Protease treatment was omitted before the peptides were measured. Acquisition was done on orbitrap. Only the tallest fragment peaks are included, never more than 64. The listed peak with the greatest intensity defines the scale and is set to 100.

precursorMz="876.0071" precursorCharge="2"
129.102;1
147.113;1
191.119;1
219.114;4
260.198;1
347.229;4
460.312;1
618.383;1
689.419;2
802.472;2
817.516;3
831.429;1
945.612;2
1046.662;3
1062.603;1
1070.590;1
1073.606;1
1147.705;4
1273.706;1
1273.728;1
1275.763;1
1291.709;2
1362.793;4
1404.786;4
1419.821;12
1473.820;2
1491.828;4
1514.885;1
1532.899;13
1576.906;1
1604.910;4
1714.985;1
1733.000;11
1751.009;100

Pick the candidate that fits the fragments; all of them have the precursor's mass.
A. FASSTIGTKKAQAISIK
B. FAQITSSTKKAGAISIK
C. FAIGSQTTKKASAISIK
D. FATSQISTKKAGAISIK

Answer: C

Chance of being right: 99%
What each peak is: 129.102 [y1-H2O] | 147.113 [y1] | 191.119 [a2] | 219.114 [b2] | 260.198 [y2] | 347.229 [y3] | 460.312 [y4] | 618.383 [y6] | 689.419 [y7] | 802.472 [y16²⁺] | 817.516 [y8] | 945.612 [y9] | 1046.662 [y10] | 1062.603 [b10] | 1147.705 [y11] | 1273.706 [b13-H2O] | 1275.763 [y12] | 1291.709 [b13] | 1362.793 [y13] | 1404.786 [b14] | 1419.821 [y14] | 1473.820 [b15-H2O] | 1491.828 [b15] | 1514.885 [y15-H2O] | 1532.899 [y15] | 1576.906 [a16] | 1604.910 [b16] | 1751.009 [parent]